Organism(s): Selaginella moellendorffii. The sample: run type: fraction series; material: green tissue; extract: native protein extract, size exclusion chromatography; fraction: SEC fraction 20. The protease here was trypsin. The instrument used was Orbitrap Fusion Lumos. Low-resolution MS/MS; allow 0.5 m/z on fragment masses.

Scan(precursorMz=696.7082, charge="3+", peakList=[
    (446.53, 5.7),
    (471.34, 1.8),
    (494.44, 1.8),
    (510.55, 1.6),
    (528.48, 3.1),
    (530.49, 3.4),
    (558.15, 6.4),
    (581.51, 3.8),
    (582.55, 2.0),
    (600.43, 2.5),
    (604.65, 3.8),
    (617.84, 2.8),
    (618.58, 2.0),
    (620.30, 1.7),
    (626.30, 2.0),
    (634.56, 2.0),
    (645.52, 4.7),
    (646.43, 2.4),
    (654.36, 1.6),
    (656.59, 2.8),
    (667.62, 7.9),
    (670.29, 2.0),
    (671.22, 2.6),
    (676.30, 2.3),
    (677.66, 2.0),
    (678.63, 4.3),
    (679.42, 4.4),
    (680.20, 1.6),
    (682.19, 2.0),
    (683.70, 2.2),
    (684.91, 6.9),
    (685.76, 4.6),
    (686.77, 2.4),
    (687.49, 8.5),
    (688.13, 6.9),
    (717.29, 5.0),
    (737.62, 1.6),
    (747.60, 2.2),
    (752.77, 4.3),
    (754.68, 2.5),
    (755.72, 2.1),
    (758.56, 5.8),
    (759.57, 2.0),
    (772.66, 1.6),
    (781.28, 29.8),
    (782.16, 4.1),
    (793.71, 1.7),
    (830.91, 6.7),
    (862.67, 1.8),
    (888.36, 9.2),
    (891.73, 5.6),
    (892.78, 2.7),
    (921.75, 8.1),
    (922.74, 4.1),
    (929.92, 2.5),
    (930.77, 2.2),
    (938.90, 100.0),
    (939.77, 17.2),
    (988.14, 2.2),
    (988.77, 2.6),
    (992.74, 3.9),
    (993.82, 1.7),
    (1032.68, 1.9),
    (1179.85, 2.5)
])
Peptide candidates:
1. LVTDVGAVVNNDPNVSPHLK | 0.99
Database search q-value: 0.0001
Neutral mass: 2087.103 Da
Order taken from the database: D4-V5, G6-V9, N10-K20
Peak labels: 617.84 [y11 2+], 781.28 [y15 2+], 888.36 [y17 2+], 938.90 [y18 2+], 988.14 [y19 2+], 528.48 [b5]